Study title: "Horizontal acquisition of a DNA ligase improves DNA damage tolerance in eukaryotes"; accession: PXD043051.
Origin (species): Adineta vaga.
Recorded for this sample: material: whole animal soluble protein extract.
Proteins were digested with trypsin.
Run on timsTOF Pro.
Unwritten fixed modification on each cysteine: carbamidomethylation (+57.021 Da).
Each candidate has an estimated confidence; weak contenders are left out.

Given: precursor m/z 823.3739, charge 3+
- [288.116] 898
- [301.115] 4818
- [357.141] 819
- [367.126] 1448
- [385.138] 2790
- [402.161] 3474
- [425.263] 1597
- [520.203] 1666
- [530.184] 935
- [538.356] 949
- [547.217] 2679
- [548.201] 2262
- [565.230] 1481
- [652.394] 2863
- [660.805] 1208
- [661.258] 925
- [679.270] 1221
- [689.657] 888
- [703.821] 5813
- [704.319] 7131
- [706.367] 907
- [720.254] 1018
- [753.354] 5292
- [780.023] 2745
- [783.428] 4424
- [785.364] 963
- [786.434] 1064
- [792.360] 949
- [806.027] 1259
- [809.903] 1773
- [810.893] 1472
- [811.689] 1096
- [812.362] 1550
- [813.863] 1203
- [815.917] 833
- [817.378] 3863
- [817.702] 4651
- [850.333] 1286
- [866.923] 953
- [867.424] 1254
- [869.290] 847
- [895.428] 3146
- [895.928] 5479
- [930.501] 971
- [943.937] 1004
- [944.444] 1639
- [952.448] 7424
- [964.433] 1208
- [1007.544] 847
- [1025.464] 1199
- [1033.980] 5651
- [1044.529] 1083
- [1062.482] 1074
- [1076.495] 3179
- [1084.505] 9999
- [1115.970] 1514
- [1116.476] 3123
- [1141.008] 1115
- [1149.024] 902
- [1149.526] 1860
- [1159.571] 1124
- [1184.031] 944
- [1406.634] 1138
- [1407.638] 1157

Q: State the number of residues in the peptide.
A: Its length is 21 residues.

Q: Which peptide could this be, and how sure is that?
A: NGETYNGNLVSCDNFMNIHLR, probability 0.99

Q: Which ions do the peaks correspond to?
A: 1084.505 y18^2, 952.448 y16^2, 704.319 y11^2 M+1, 703.821 y11^2, 1033.980 y17^2, 895.928 y15^2 M+1, 753.354 y12^2, 301.115 b3, 817.702 p-17^3, 783.428 y6, 817.378 p-18^3, 402.161 b4, 895.428 y15^2, 652.394 y5, 385.138 b4-17, 547.217 b5-18, 548.201 b5-17, 1149.526 b11, 809.903 y13^2, 944.444 y16-17^2 M+1, 425.263 y3, 565.230 b5, 850.333 b8, 867.424 y14^2 M+1, 679.270 b6, 1025.464 y17-17^2, 1407.638 y11 M+1, 1406.634 y11, 1159.571 y9, 1044.529 y8, 1062.482 b10, 943.937 y16-17^2, 930.501 y7, 785.364 y20^3, 866.923 y14^2, 538.356 y4, 661.258 b6-18, 1149.024 y19^2